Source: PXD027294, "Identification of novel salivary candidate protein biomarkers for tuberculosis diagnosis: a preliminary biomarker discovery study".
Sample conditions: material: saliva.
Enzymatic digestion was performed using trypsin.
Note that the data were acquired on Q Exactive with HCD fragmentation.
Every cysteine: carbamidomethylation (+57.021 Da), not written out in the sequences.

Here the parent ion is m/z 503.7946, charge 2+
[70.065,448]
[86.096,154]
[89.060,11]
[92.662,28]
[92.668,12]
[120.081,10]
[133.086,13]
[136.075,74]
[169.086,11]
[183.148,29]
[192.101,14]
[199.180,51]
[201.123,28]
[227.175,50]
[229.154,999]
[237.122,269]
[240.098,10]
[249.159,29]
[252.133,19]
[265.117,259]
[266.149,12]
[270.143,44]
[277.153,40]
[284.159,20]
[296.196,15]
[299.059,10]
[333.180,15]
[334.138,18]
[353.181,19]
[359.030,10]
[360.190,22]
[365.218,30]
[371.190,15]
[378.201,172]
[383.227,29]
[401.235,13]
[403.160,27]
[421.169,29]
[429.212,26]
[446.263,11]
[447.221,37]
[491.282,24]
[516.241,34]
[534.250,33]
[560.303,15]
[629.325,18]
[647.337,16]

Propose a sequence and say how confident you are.
1) TYLISSIPL, 90%

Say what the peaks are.
mz,ion
229.154,y2
265.117,b2
378.201,b3
491.282,b4
360.190,b3-H2O
560.303,b5-H2O
647.337,b6-H2O
237.122,a2
199.180,LI-CO internal
201.123,IS internal
227.175,LI internal
249.159,YL-CO internal
277.153,YL internal
70.065,immonium P
86.096,immonium L/I
136.075,immonium Y